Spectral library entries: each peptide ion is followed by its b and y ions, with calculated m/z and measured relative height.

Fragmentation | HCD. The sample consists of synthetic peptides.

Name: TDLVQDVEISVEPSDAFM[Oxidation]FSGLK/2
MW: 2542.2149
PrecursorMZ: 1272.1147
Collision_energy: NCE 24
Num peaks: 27
217.082 3 b(2)
317.218 5 y(3)
330.166 19 b(3)
404.250 8 y(4)
429.234 14 b(4)
551.319 5 y(5)
557.293 10 b(5)
672.320 24 b(6)
698.354 8 y(6)
771.388 38 b(7)
845.423 5 y(7)
900.431 51 b(8)
916.460 9 y(8)
1013.515 56 b(9)
1031.487 3 y(9)
1058.001 4 y(19)(2+)
1100.547 11 b(10)
1199.615 3 b(11)
1215.571 100 y(11)
1328.658 13 b(12)
1344.614 73 y(12)
1443.682 24 y(13)
1530.714 80 y(14)
1643.799 18 y(15)
1772.841 22 y(16)
1871.910 5 y(17)
1986.937 4 y(18)

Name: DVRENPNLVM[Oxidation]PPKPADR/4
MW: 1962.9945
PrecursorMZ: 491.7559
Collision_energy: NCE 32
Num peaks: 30
175.119 20 y(1)
181.095 2 y(3)(2+)
215.103 4 b(2)
229.622 2 y(4)(2+)
290.146 4 y(2)
307.648 4 b(5)(2+)
342.195 6 y(6)(2+)
356.175 7 b(6)(2+)
371.204 5 b(3)
390.722 65 y(7)(2+)
413.196 4 b(7)(2+)
450.911 33 y(12)(3+)
458.236 25 y(4)
464.239 60 y(8)(2+)
469.738 5 b(8)(2+)
500.246 13 b(4)
513.774 30 y(9)(2+)
519.272 3 b(9)(2+)
570.316 31 y(10)(2+)
583.974 3 y(15)(3+)
614.289 100 b(5)
627.337 15 y(11)(2+)
675.864 2 y(12)(2+)
683.383 13 y(6)
711.342 1 b(6)
780.436 43 y(7)
825.385 11 b(7)
927.472 4 y(8)
938.469 1 b(8)
1026.540 1 y(9)

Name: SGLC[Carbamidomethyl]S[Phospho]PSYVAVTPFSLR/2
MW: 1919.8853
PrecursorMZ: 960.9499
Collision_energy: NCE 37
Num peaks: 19
145.061 3 b(2)
175.119 17 y(1)
258.145 22 b(3)
288.203 6 y(2)
375.235 11 y(3)
418.175 7 b(4)
522.303 4 y(4)
619.356 100 y(5)
720.404 95 y(6)
752.366 3 y(13)(2+)
819.472 39 y(7)
890.509 80 y(8)
932.322 3 b(8)
989.578 50 y(9)
1102.427 2 b(10)
1152.641 2 y(10)
1239.673 2 y(11)
1336.726 14 y(12)
1503.724 17 y(13)

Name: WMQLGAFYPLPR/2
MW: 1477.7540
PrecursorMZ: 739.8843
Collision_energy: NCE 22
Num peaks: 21
175.119 2 y(1)
272.172 22 y(2)
318.127 26 b(2)
385.256 3 y(3)
446.186 56 b(3)
482.309 54 y(4)
559.270 35 b(4)
581.324 39 y(10)(2+)
616.291 10 b(5)
645.372 42 y(5)
646.845 7 y(11)(2+)
687.328 21 b(6)
792.440 46 y(6)
834.397 16 b(7)
863.477 25 y(7)
920.499 100 y(8)
997.460 19 b(8)
1033.583 49 y(9)
1161.641 43 y(10)
1207.597 8 b(10)
1292.682 5 y(11)

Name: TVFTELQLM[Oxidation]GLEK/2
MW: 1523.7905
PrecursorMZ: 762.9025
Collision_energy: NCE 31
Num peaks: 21
147.113 12 y(1)
201.123 100 b(2)
276.155 15 y(2)
348.192 19 b(3)
389.239 5 y(3)
446.261 39 y(4)
449.239 7 b(4)
474.265 2 y(8)(2+)
578.282 5 b(5)
589.310 2 y(10)(2+)
593.296 33 y(5)
662.844 3 y(11)(2+)
691.366 3 b(6)
706.380 44 y(6)
819.425 2 b(7)
834.439 36 y(7)
932.509 3 b(8)
947.523 45 y(8)
1076.566 30 y(9)
1177.613 34 y(10)
1324.682 33 y(11)

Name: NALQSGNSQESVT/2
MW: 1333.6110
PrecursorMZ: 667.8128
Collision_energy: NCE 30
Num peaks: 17
120.066 27 y(1)
186.087 57 b(2)
219.134 29 y(2)
299.171 100 b(3)
306.166 4 y(3)
427.230 34 b(4)
435.209 3 y(4)
514.262 22 b(5)
571.283 6 b(6)
650.299 8 y(6)
685.326 22 b(7)
772.358 20 b(8)
900.417 16 b(9)
908.396 3 y(9)
1029.460 10 b(10)
1036.454 3 y(10)
1116.492 12 b(11)

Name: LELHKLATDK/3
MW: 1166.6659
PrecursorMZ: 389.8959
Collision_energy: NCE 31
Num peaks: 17
147.113 32 y(1)
243.134 30 b(2)
262.140 21 y(2)
274.158 1 y(5)(2+)
338.205 5 y(6)(2+)
363.187 26 y(3)
367.732 2 b(6)(2+)
406.735 100 y(7)(2+)
434.225 30 y(4)
463.277 47 y(8)(2+)
493.277 4 b(4)
511.287 5 b(9)(2+)
527.798 44 y(9)(2+)
547.309 40 y(5)
621.372 10 b(5)
675.404 54 y(6)
812.462 13 y(7)

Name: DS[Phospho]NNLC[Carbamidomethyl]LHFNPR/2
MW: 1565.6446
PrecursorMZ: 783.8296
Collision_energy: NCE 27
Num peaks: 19
175.119 2 y(1)
272.172 31 y(2)
386.215 25 y(3)
472.232 4 y(7)(2+)
511.118 2 b(4)
528.774 3 y(8)(2+)
533.283 29 y(4)
585.795 8 y(9)(2+)
624.203 3 b(5)
642.817 13 y(10)(2+)
670.342 45 y(5)
726.316 100 y(11)(2+)
783.426 67 y(6)
943.457 46 y(7)
1034.376 3 b(8)
1056.541 14 y(8)
1170.584 4 y(9)
1181.445 4 b(9)
1295.487 5 b(10)